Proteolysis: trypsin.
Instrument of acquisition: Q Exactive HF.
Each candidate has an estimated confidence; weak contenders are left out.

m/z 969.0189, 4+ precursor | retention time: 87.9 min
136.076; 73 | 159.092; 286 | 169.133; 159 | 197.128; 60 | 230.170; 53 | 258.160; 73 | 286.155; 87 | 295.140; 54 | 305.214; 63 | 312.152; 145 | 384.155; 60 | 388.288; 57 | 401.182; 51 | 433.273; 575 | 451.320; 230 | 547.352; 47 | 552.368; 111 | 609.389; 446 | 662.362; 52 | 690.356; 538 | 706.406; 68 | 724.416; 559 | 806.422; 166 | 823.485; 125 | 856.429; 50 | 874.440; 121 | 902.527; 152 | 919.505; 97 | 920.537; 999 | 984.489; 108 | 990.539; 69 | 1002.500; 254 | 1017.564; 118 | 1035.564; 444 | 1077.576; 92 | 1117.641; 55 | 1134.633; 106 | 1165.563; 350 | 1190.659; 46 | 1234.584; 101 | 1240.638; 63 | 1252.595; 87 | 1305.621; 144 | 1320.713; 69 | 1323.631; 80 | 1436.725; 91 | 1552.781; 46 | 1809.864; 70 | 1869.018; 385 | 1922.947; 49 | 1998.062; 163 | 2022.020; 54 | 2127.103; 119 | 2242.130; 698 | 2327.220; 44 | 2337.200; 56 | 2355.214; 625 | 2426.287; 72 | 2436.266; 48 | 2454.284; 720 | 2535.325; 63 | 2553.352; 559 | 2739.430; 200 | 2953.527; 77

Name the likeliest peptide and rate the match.
[+304.2071]-QPC[+57.0215]PSQYSAIK[+304.2071]EEDLVVWVDPVDGTK[+304.2071]
Match confidence: confident
Alternatives: none

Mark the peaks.
136.076 -> imm(Y), 159.092 -> imm(W), 169.133 -> PV-CO internal, 197.128 -> PV internal, 258.160 -> VW-CO internal, 286.155 -> VW internal, 305.214 -> whole tag, 401.182 -> WVD internal, 433.273 -> b1, 451.320 -> y1, 552.368 -> y2, 609.389 -> y3, 662.362 -> a3, 690.356 -> b3, 706.406 -> y4-H2O, 724.416 -> y4, 806.422 -> K[+304.2071]EED internal, 823.485 -> y5, 856.429 -> b5-H2O, 874.440 -> b5, 902.527 -> y6-H2O, 920.537 -> y6, 984.489 -> b6-H2O, 1002.500 -> b6, 1035.564 -> y7, 1134.633 -> y8, 1165.563 -> b7, 1234.584 -> b8-H2O, 1252.595 -> b8, 1305.621 -> b9-H2O, 1320.713 -> y9, 1323.631 -> b9, 1436.725 -> b10, 1869.018 -> b11, 1998.062 -> b12, 2127.103 -> b13, 2242.130 -> b14, 2327.220 -> a15, 2337.200 -> b15-H2O, 2355.214 -> b15, 2426.287 -> a16, 2436.266 -> b16-H2O, 2454.284 -> b16, 2535.325 -> b17-H2O, 2553.352 -> b17, 2739.430 -> b18, 2953.527 -> b20

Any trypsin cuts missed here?
Cleavage did not occur after K11; the total is 1.